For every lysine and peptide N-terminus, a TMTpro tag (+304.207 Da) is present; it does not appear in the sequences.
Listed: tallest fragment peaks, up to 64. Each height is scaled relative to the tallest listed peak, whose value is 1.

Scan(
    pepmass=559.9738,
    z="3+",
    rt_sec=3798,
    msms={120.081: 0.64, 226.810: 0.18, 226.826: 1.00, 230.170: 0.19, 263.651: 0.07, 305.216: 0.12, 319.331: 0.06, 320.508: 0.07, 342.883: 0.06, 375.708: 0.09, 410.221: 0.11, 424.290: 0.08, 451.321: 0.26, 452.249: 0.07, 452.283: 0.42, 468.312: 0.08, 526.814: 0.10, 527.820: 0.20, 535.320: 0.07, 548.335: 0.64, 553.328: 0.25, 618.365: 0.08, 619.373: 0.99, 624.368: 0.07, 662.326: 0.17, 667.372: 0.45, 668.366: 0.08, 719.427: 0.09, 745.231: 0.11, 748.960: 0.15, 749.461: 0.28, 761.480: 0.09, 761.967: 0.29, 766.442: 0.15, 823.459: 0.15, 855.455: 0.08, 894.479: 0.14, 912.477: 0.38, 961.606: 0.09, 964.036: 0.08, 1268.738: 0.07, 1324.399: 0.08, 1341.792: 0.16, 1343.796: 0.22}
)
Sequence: FTNTSGFAN[Ammonia-loss]K, medium, 75%; else something unlisted, very low, 25%
Fragment ions:
* 619.373 = y3
* 120.081 = F immonium
* 548.335 = y2
* 667.372 = b3
* 452.283 = b1
* 912.477 = b6
* 451.321 = y1
* 553.328 = b2
* 766.442 = y4
* 823.459 = y5
* 305.216 = whole tag
* 855.455 = b5
* 424.290 = a1
* 535.320 = b2-H2O

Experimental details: enzyme=trypsin. Run on Orbitrap Fusion Lumos.